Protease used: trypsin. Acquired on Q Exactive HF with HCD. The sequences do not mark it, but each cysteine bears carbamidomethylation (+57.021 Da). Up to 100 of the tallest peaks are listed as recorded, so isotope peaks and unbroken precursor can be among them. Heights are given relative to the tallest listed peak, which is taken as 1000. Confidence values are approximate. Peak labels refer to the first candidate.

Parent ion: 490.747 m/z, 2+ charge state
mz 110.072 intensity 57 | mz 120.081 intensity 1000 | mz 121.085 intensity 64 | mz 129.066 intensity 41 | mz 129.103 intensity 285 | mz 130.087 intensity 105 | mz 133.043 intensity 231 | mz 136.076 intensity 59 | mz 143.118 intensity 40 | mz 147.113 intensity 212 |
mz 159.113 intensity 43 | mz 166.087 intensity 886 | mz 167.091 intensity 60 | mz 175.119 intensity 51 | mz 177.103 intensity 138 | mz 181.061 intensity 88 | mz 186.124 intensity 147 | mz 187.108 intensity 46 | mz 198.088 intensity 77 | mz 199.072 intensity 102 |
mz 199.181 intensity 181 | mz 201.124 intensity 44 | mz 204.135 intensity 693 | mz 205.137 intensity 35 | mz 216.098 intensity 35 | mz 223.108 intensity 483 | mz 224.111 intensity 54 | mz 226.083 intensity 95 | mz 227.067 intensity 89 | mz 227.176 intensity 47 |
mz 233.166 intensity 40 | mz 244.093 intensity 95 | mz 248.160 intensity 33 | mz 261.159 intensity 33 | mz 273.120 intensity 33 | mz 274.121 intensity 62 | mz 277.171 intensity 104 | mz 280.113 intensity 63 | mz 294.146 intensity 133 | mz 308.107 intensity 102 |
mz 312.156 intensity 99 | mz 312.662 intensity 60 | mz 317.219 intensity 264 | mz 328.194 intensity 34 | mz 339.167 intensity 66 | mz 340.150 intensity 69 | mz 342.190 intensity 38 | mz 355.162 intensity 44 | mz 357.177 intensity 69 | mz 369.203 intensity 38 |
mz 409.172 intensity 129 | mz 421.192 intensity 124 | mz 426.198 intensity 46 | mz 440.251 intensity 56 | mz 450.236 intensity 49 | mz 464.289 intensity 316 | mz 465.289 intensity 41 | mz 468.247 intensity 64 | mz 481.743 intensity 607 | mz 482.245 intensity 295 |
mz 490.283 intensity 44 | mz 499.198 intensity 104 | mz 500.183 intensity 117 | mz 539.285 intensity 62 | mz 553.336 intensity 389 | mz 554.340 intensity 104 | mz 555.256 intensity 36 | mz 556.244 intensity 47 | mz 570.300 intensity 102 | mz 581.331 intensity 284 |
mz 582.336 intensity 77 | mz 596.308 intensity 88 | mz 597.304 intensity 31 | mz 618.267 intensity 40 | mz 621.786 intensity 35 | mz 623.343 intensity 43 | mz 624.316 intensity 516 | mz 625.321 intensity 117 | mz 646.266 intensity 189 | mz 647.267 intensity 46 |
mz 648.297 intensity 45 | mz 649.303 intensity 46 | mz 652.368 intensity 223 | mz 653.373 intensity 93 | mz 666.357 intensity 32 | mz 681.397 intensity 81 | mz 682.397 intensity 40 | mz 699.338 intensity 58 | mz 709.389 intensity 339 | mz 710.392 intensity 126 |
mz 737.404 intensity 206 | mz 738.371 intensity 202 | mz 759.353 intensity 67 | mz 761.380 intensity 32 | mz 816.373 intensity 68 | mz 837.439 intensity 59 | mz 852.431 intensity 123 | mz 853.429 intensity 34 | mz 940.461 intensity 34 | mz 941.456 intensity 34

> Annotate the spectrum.
147.11 → y1 +K
204.14 → y2 +G
317.22 → y3 +L
464.29 → y4 +F
624.32 → y5 +C
312.66 → y5++
737.40 → y6 +I
369.20 → y6++
852.43 → y7 +D
244.09 → b2 +QD
357.18 → b3 +I
129.10 → y1-H2O
130.09 → y1-NH3
186.12 → y2-H2O
187.11 → y2-NH3
226.08 → b2-H2O
227.07 → b2-NH3
339.17 → b3-H2O
340.15 → b3-NH3
499.20 → b4-H2O
500.18 → b4-NH3
646.27 → b5-H2O
759.35 → b6-H2O
816.37 → b7-H2O
216.10 → a2
481.74 → precursor-H2O++
233.17 → internal-FL-CO
261.16 → internal-FL
274.12 → internal-IC
280.11 → internal-CF-CO
308.11 → internal-CF
421.19 → internal-ICF
120.08 → immonium F
133.04 → immonium C(cam)
121.09 → immonium F isotope
205.14 → y2 isotope
465.29 → y4 isotope
482.25 → precursor-H2O++ isotope
625.32 → y5 isotope
647.27 → b5-H2O isotope
853.43 → y7 isotope

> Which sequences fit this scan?
QDICFLGK [very high, 99%]

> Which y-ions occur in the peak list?
y1, y2, y3, y4, y5, y6 and y7.

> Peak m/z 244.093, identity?
The ion observed at m/z 244.093 is b2. It represents the first 2 residues (QD), charge 1+.

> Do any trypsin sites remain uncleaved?
Zero.